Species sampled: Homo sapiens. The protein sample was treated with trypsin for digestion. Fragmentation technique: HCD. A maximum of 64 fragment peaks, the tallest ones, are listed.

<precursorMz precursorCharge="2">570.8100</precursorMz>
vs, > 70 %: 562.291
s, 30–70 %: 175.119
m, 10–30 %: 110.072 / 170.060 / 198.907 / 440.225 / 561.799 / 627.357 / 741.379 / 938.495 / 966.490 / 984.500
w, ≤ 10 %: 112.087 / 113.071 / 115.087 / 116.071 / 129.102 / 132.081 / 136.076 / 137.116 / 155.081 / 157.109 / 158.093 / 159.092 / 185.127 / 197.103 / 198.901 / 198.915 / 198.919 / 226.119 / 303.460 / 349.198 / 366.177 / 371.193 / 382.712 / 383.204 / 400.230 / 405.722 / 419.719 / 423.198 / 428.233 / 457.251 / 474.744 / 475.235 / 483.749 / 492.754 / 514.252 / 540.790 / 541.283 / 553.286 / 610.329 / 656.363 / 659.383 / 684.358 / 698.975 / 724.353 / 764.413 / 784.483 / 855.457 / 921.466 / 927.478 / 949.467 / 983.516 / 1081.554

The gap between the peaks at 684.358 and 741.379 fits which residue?
The spacing comes out at 57.021. That corresponds to glycine (G), residue mass 57.021.

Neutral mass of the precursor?
Neutral mass = 2 × (m/z − 1.00728) = 1139.605 Da.

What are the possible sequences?
RGYHGLGPQR
Assignment confidence: probable

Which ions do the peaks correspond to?
- 110.072: immonium H
- 112.087: immonium R-NH3
- 136.076: immonium Y
- 155.081: int(GP)
- 157.109: y1-H2O
- 158.093: y1-NH3
- 175.119: y1
- 197.103: b2-NH3
- 226.119: int(PQ)
- 349.198: a3
- 371.193: b7(2+)
- 382.712: y7(2+)
- 383.204: y3-NH3
- 400.230: y3
- 419.719: b8(2+)
- 440.225: y4-NH3
- 457.251: y4
- 474.744: b9-H2O(2+)
- 475.235: b9-NH3(2+)
- 483.749: b9(2+)
- 492.754: y9(2+)
- 514.252: b4
- 561.799: p-H2O(2+)
- 562.291: p-NH3(2+)
- 610.329: y6-NH3
- 627.357: y6
- 656.363: a6
- 684.358: b6
- 724.353: b7-NH3
- 741.379: b7
- 764.413: y7
- 927.478: y8
- 938.495: a9
- 949.467: b9-NH3
- 966.490: b9
- 984.500: y9

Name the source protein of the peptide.
E2F-associated phosphoprotein (EAPP, Q56P03), residues 156 to 165.

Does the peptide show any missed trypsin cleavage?
The sequence shows 1: after R1.